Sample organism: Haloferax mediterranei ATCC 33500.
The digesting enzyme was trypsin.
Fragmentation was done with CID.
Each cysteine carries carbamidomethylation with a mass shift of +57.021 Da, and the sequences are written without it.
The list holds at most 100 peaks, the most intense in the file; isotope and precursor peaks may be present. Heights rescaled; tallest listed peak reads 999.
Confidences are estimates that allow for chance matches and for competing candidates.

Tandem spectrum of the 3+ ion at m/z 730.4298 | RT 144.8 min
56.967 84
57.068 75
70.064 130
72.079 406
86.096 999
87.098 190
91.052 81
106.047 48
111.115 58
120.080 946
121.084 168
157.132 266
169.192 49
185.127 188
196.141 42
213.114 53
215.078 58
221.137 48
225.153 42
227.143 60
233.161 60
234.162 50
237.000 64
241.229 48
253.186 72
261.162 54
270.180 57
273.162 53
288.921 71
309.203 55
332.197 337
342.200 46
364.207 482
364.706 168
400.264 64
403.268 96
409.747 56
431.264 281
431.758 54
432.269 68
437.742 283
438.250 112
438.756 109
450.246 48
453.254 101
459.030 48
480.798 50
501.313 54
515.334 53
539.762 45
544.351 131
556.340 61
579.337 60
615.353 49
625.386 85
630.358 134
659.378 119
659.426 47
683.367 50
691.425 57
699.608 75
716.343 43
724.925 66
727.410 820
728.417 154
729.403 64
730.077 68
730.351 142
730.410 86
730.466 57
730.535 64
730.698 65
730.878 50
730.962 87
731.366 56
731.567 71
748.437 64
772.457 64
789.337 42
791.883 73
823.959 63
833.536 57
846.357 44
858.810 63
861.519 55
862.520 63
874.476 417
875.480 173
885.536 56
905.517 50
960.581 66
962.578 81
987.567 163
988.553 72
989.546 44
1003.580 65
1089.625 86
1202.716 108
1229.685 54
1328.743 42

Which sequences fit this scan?
ALFVLFGLVELLFPDQLVR
Probability correct: 0.99
Other possibilities: none in contention

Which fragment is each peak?
  70.064 immonium P
  72.079 immonium V
  86.096 immonium L/I
  87.098 immonium L/I M+1
  120.080 immonium F
  121.084 immonium F M+1
  157.132 a(2)
  185.127 b(2)
  270.180 internal GLV
  332.197 b(3)
  342.200 internal LVE
  364.207 y(6)++
  364.706 y(6)++ M+1
  403.268 a(4)
  431.264 b(4)
  432.269 b(4) M+1
  437.742 y(7)++
  515.334 y(4)
  544.351 b(5)
  615.353 y(10)++
  630.358 y(5)
  691.425 b(6)
  727.410 y(6)
  728.417 y(6) M+1
  748.437 b(7)
  861.519 b(8)
  874.476 y(7)
  875.480 y(7) M+1
  960.581 b(9)
  987.567 y(8)
  1089.625 b(10)
  1202.716 b(11)
  1229.685 y(10)
  1328.743 y(11)

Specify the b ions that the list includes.
b2, b3, b4, b5, b6, b7, b8, b9, b10 and b11.

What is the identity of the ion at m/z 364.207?
The ion observed at m/z 364.207 is y(6)++. It represents the last 6 residues (PDQLVR), charge 2+.